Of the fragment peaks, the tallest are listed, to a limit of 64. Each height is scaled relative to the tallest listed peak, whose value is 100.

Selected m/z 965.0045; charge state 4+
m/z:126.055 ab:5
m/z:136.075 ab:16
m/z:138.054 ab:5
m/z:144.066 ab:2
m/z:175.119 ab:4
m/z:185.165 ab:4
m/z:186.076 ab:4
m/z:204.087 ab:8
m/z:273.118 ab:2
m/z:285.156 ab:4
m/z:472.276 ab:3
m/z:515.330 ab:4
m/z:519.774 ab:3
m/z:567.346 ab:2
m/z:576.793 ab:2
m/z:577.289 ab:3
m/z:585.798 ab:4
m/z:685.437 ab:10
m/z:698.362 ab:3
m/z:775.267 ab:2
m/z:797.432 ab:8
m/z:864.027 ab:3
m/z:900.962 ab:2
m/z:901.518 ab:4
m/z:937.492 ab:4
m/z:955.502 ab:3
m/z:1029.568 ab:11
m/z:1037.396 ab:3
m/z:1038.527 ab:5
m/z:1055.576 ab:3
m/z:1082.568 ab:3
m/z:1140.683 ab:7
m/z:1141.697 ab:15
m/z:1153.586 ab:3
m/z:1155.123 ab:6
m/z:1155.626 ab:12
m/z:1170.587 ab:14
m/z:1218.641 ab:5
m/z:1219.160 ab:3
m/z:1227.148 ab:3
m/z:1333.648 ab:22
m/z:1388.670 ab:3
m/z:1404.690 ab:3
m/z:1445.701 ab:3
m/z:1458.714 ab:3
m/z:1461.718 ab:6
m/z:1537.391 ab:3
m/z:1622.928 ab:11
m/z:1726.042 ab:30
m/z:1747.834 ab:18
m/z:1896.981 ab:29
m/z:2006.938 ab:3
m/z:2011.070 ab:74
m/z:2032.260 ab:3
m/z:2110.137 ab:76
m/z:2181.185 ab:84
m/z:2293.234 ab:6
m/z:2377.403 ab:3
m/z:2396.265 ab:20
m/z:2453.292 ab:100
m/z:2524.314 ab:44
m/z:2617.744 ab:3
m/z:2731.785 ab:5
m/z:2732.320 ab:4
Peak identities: 175.119 is y1+; 515.330 is y4+; 685.437 is y6+; 901.518 is y8+; 1029.568 is y10+; 1622.928 is y15+; 2011.070 is y18+; 2110.137 is y19+; 1055.576 is y19++; 2181.185 is y20+; 1155.123 is y21++; 2396.265 is y22+; 2453.292 is y23+; 1227.148 is y23++; 2524.314 is y24+; 285.156 is b3+; 698.362 is b6+; 797.432 is b7+; 955.502 is b9+; 1170.587 is b11+; 585.798 is b11++; 1333.648 is b12+; 1404.690 is b13+; 1461.718 is b14+; 1747.834 is b17+; 1082.568 is y20-NH3++; 1218.641 is y23-NH3++; 937.492 is b9-H2O+; 1038.527 is b10-H2O+; 519.774 is b10-H2O++; 576.793 is b11-H2O++; 577.289 is b11-NH3++; 273.118 is int. GSQ; 136.075 is imm. Y; 1155.626 is y21++ isotope
Assignment: NGILHYVSATNYAGSQAVIC(+57.02)DRPNILGASEGIINIR
Probability: 99%
PTMs: carbamidomethylation on C20; Theoretical neutral mass: 3855.9690 Da; Precursor error: +5.2 ppm; Explained intensity: 78%; Bond coverage: 18 of 35; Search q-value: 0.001; Protein: Uncharacterized protein LOC100577527 (100577527, A0A7M7GE53); Protein positions: 94-129; Order taken from the database: N1-I3, L4-Y6, S8-A9, T10-N11, I19-D21, R22-L26, G27-A28, S29-E30, G31-I32, I33-I35

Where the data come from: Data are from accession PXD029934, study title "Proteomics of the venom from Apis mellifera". The analysed material came from Apis mellifera. Experimental condition: material: crude venom. Proteins were proteolysed with trypsin. The instrument in this experiment was Q Exactive HF-X.